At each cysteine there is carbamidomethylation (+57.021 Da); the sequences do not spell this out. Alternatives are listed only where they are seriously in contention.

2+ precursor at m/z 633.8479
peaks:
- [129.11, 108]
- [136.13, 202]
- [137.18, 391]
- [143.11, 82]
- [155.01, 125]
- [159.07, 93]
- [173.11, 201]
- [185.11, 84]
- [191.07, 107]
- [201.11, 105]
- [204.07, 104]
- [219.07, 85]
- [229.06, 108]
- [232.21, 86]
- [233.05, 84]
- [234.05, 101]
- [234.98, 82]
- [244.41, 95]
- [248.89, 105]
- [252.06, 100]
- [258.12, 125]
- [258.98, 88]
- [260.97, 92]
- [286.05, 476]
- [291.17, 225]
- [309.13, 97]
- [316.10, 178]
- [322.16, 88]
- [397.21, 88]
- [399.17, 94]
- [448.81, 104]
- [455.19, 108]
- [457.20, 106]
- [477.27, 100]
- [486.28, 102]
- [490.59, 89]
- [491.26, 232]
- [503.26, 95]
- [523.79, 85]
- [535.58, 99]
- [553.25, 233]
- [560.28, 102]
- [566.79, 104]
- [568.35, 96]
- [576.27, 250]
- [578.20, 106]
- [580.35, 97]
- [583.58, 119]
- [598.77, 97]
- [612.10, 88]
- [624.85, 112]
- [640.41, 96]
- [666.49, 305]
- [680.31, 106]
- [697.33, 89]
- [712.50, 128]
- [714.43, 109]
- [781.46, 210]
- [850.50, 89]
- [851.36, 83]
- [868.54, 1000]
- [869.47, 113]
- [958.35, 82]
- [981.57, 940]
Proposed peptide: DGIISDIFDK(+8.01)K(+8.01)
Confidence: confident, 99%
Mods: a heavy SILAC label on K10 and a heavy SILAC label on K11
Mass error: -2.0 ppm
Intensity explained: 49%
Protein: Interferon-induced, double-stranded RNA-activated protein kinase (EIF2AK2, P19525)
Protein positions: 500-510
Organism: Homo sapiens
Order not fixed by the main ion series: D1-G2, F8-D9
Assigned peaks: 137.18 is y1-H2O+ | 155.01 is y1+ or b2-H2O+ | 173.11 is b2+ | 258.12 is a3+ | 286.05 is b3+ | 291.17 is y2+ | 399.17 is b4+ | 486.28 is b5+ | 553.25 is y4+ | 624.85 is precursor-H2O++ | 666.49 is y5+ | 714.43 is b7+ | 781.46 is y6+ | 850.50 is y7-H2O+ | 868.54 is y7+ | 869.47 is y7+ isotope | 981.57 is y8+

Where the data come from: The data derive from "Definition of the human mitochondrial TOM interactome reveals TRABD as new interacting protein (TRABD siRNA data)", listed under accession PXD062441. The material is from Homo sapiens. Sample conditions: strain: HEK293 Flp-In T-REx; material: whole cell lysate; medium: SILAC DMEM high glucose with 10% dialyzed FBS; time: 72 h after siRNA transfection; silac mix: TRABD siRNA versus non-targeting siRNA. Proteolytic enzyme: trypsin. Fragmentation: HCD; instrument: Orbitrap Ascend. Low-resolution MS/MS; allow 0.5 m/z on fragment masses.